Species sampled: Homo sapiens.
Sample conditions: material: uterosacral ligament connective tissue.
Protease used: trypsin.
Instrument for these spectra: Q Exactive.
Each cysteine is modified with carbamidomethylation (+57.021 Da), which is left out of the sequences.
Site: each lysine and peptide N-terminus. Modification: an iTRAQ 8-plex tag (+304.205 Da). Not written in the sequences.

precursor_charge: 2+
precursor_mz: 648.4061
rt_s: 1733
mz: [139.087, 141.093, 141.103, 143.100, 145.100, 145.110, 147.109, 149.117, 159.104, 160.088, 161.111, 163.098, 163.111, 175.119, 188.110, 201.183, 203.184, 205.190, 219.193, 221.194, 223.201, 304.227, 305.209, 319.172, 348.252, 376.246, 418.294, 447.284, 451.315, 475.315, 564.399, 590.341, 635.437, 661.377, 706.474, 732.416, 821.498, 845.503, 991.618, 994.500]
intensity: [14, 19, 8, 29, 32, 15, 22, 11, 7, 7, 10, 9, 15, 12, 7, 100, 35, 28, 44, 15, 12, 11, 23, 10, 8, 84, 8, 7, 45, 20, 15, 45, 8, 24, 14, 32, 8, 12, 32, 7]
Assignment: AVDAALK
Confidence: 0.99
Also possible: n/a
Elemental formula: C44[13C]14H102N14[15N]2O16
Intensity explained: 39%
Cleavages seen: 6 of 6
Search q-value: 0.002
Protein: Kininogen-1 (KNG1, P01042)
Protein's organism: Homo sapiens
Precursor neutral mass: 1294.798 Da
Order taken from the database: none
Fragment ions: 451.315 y1 | 564.399 y2 | 635.437 y3 | 706.474 y4 | 821.498 y5 | 376.246 b1 | 475.315 b2 | 590.341 b3 | 661.377 b4 | 732.416 b5 | 845.503 b6 | 348.252 a1 | 305.209 whole tag